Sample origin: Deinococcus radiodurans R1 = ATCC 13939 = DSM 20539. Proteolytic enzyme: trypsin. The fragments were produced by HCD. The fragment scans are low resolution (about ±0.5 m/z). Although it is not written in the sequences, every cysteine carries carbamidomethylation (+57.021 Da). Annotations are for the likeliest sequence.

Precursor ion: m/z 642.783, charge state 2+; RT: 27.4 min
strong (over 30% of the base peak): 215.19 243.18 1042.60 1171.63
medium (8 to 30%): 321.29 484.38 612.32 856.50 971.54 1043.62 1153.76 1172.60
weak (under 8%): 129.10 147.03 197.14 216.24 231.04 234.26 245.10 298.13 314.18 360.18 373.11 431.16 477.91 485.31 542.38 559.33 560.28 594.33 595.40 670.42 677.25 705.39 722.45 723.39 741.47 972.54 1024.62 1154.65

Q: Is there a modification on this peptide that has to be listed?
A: No, nothing to report.

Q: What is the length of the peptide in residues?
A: Its length is 11 residues.

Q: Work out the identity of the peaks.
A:
  215.19 a2
  234.26 y2
  243.18 b2
  314.18 b3
  321.29 y3
  484.38 y4
  485.31 y4 iso1
  594.33 y5-H2O
  595.40 y5-NH3
  612.32 y5
  723.39 y6-H2O
  741.47 y6
  856.50 y7
  971.54 y8
  972.54 y8 iso1
  1024.62 y9-H2O
  1042.60 y9
  1043.62 y9 iso1
  1171.63 y10
  1172.60 y10 iso1

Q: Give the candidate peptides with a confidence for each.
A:
#1 IEADDEQYSSK - 99%

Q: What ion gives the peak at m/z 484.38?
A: m/z 484.38 is labelled y4, which refers to the last 4 residues (YSSK), charge 1+.